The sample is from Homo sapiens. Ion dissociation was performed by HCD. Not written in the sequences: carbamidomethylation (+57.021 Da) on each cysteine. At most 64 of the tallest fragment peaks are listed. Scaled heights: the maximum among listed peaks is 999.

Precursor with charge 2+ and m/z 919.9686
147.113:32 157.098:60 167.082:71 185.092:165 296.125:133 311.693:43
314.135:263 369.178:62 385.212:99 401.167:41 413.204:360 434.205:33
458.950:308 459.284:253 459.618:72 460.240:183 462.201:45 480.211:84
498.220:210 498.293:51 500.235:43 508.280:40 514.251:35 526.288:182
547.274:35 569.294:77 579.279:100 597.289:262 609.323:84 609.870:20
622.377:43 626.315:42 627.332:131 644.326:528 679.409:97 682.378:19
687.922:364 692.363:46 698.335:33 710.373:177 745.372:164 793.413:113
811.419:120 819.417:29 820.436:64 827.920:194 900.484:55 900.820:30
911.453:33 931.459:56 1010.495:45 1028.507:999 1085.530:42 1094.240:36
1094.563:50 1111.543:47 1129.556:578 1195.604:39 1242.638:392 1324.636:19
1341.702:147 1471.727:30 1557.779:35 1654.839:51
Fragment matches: y1 at 147.113, a2 at 157.098, b2-H2O at 167.082, b2 at 185.092, int. PSE-H2O at 296.125, int. PSE at 314.135, b4 at 369.178, int. SPSE at 401.167, int. PSEV at 413.204, y4 at 460.240, b5-H2O at 480.211, b5 at 498.220, int. PSEVI at 526.288, y5 at 547.274, a6 at 569.294, b6-H2O at 579.279, b6 at 597.289, y6-H2O at 626.315, int. PSEVIT at 627.332, y6 at 644.326, a7 at 682.378, b7-H2O at 692.363, b7 at 710.373, y7 at 745.372, b8-H2O at 793.413, b8 at 811.419, y15-NH3++ at 819.417, y15++ at 827.920, precursor-NH3++ at 911.453, y8 at 931.459, y9-H2O at 1010.495, y9 at 1028.507, b10 at 1094.563, y10-H2O at 1111.543, y10 at 1129.556, b11 at 1195.604, y11 at 1242.638, y12 at 1341.702, y14 at 1557.779, y15 at 1654.839
Best match: PSPSEVITPWTPSPSEK (prob. 0.99)
Modifications: none
Calculated mass: 1837.9098 Da
Precursor error: +7.0 ppm
Cleavages seen: 13 of 16
Organism: Homo sapiens
Neutral mass: 1837.923 Da